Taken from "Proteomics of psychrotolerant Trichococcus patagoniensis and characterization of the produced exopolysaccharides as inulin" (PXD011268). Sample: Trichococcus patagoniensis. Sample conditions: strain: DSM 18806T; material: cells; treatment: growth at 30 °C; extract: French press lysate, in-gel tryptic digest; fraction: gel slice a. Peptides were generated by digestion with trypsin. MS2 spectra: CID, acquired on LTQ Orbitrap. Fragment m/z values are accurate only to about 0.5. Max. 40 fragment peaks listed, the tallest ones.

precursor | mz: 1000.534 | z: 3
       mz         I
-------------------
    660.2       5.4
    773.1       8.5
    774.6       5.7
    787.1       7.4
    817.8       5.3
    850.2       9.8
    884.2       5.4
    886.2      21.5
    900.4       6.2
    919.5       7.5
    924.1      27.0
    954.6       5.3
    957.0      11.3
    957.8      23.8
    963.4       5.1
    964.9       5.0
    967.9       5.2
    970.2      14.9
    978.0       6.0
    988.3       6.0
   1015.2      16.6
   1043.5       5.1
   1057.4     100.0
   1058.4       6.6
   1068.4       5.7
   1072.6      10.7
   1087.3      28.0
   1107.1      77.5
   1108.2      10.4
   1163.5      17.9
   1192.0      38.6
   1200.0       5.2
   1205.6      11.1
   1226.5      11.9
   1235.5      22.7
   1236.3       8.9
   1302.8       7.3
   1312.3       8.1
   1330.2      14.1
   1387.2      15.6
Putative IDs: {"IIDGMSGLVEAPLQFDSTKPEVLEAALR": "90%"}
Chemical formula: C133H219N33O43S; Monoisotopic mass: 2998.5685 Da; Share of listed intensity explained: 62%; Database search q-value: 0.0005; Source protein: Methionine synthase (C8U37_12421, A0A2T5IBA8); Protein positions: 372-399; Taxon: Trichococcus patagoniensis; Neutral mass: 2998.580 Da; Residues the ladder does not order: G4-M5, P12-S17, T18-P20, E21-R28
Peak annotations: 787.1 -> b8+, 886.2 -> b9+, 900.4 -> y8+, 957.8 -> y17++, 1015.2 -> b10+, 1057.4 -> y19++, 1068.4 -> b11-H2O+, 1107.1 -> y20++, 1163.5 -> y21++, 1192.0 -> y22++, 1226.5 -> y11+, 1235.5 -> y23++, 1330.2 -> y25++, 1387.2 -> y26++